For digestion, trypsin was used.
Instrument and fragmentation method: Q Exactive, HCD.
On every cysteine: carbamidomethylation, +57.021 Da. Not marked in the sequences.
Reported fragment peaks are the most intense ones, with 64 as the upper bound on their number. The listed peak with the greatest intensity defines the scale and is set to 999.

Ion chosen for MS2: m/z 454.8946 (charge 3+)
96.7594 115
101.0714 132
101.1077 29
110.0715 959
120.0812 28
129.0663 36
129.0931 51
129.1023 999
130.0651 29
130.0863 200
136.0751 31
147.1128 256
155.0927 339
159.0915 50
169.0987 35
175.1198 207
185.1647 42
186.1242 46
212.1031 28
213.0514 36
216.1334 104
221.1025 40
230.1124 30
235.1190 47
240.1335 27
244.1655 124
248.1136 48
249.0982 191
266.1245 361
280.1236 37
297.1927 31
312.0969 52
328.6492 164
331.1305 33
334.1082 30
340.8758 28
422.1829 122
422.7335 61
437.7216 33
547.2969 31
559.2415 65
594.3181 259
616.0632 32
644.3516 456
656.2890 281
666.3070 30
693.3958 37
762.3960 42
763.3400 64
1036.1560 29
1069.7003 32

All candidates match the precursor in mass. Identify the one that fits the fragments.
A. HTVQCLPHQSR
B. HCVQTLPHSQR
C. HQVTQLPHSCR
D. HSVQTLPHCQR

C fits best. Matches among the b and y ions: 1 for A, 1 for B, 7 for C and 1 for D.

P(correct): 0.99
Explained peaks: 110.0715 (imm H), 266.1245 (b2), 656.2890 (y5), 175.1198 (y1), 249.0982 (b2-17), 328.6492 (y5^2), 101.0714 (imm Q), 422.1829 (y3), 559.2415 (y4), 248.1136 (b2-18), 280.1236 (y4^2)